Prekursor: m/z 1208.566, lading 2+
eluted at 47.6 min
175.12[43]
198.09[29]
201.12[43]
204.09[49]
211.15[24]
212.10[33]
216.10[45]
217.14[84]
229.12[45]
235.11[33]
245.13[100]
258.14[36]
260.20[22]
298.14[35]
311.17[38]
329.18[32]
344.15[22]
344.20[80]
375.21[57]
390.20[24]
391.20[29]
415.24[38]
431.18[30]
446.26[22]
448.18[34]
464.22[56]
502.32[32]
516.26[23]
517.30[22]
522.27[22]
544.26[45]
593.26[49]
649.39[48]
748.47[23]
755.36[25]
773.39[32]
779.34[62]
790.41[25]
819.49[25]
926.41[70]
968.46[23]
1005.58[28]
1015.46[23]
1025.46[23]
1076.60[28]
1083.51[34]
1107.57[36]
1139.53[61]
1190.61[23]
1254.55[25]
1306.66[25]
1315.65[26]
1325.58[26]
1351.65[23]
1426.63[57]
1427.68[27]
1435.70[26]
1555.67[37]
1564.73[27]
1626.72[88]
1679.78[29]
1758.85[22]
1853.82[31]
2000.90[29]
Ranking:
* NTIFTNVAETADGGVFWEGMEK | 99%
Molecular formula: C107H158N26O36S; Monoisotopic mass: 2415.1053 Da; Explained intensity: 33%; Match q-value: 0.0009; Species: Trichuris suis; Neutral mass: 2415.117 Da; Order not shown by the fragments: N1-T2, F4-V7, G19-K22
Assignments: 198.09 is b2-18; 216.10 is b2; 258.14 is y2-18; 311.17 is b3-18; 329.18 is b3; 464.22 is y4; 593.26 is y5; 773.39 is b7-17; 779.34 is y6; 790.41 is b7; 926.41 is y7; 1025.46 is y8; 1139.53 is y10; 1254.55 is y11; 1325.58 is y12; 1426.63 is y13; 1555.67 is y14; 1626.72 is y15

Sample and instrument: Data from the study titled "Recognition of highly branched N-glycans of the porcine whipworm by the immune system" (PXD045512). Sample species: Trichuris suis. Proteolytic enzyme: trypsin. The peptides were measured on Q Exactive.